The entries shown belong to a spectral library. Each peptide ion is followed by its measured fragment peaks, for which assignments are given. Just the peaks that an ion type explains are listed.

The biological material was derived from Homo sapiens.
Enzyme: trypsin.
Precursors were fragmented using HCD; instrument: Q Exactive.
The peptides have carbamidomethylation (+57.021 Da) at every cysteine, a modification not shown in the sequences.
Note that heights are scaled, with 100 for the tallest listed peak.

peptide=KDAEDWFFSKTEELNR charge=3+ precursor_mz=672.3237
120.081 95 immonium F
159.092 27 immonium W
173.092 11 AE-CO internal
175.119 26 y1
201.087 10 AE internal
216.135 16 a2
315.166 11 b3
402.245 15 y3
488.756 16 y8++
531.291 13 y4
562.292 12 y9++
635.825 13 y10++
660.332 26 y5
745.318 20 b6
761.379 100 y6
786.378 9 y12++
886.422 26 y14++
889.472 24 y7
892.383 23 b7
943.932 29 y15++
976.507 62 y8
1039.450 12 b8
1105.568 10 y9-H2O
1123.579 38 y9
1270.646 27 y10
Match probability: 99%

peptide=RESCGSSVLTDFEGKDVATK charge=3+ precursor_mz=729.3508
120.081 56 immonium F
129.103 37 y1-H2O
130.086 11 y1-NH3
147.113 21 y1
186.124 10 GK internal
248.161 16 y2
319.197 10 y3
359.705 7 y7++
373.647 11 b7-H2O++
418.266 20 y4
432.189 8 b8++
497.765 14 y9++
533.292 13 y5
605.803 16 y11++
718.413 38 y7
746.291 23 b7-H2O
764.300 53 b7
835.375 25 a8
847.456 25 y8
863.368 100 b8
884.895 20 b16++
948.457 14 a9
976.454 32 b9
994.521 27 y9
1077.503 14 b10
1109.543 29 y10
1192.520 38 b11
1210.592 40 y11
1323.681 12 y12
Match probability: 99%

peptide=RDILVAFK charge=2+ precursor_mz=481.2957
101.108 4 immonium K
120.081 96 immonium F
129.103 64 y1-H2O
130.087 45 y1-NH3
147.113 66 y1
272.136 7 b2
276.171 8 y2-H2O
294.182 36 y2
365.219 11 y3
470.311 6 a4
498.303 28 b4
569.378 23 a5
597.373 51 b5
640.415 41 a6
651.380 7 b6-NH3
668.411 100 b6
787.484 49 a7
815.480 27 b7
Match probability: 98%

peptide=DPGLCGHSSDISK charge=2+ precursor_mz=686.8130
110.072 15 immonium H
129.103 39 y1-H2O
130.086 12 y1-NH3
147.113 35 y1
155.081 14 PG internal
185.092 27 a2
195.088 6 GH internal
213.087 31 b2
216.135 13 y2-H2O
234.145 60 y2
252.097 10 b3-H2O
268.167 7 PGL internal
270.109 62 b3
347.229 25 y3
355.198 14 a4
383.193 16 b4
462.257 7 y4
495.719 14 y9++
543.221 8 b5
549.287 9 y5
552.264 9 y10++
580.773 18 y11++
620.295 15 y12-H2O++
622.281 7 PGLCGH internal
629.299 100 y12++
636.321 25 y6
677.807 11 precursor-H2O++
709.310 8 a7
737.303 9 b7
773.382 14 y7
830.403 37 y8
911.363 36 b9
972.422 14 y9-H2O
973.405 8 y9-NH3
990.433 66 y9
1026.392 18 b10
1103.510 7 y10
1139.483 10 b11
1160.539 31 y11
Match probability: 99%